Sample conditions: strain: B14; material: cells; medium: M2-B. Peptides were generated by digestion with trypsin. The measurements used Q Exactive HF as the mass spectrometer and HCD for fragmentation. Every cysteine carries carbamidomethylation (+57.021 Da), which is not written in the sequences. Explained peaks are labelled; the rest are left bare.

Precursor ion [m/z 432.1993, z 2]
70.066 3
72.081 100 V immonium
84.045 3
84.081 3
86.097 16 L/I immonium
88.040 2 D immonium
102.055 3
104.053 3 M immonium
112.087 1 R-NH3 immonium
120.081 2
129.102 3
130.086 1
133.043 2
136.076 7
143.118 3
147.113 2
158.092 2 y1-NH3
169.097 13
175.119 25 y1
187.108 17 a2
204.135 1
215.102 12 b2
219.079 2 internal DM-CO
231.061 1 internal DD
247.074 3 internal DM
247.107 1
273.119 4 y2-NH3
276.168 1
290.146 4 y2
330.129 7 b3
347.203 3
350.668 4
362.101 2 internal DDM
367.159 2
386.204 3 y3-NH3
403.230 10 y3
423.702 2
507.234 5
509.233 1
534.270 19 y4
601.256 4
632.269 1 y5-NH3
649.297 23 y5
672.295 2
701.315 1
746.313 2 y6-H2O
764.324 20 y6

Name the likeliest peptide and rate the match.
VDDMLDR, 99%
Probable co-eluting peptide: DRVDDALCATR, 3+, precursor 431.21. Ions: 276.17 = y2; 347.20 = y3; 507.23 = y4; 601.26 = b5; 672.30 = b6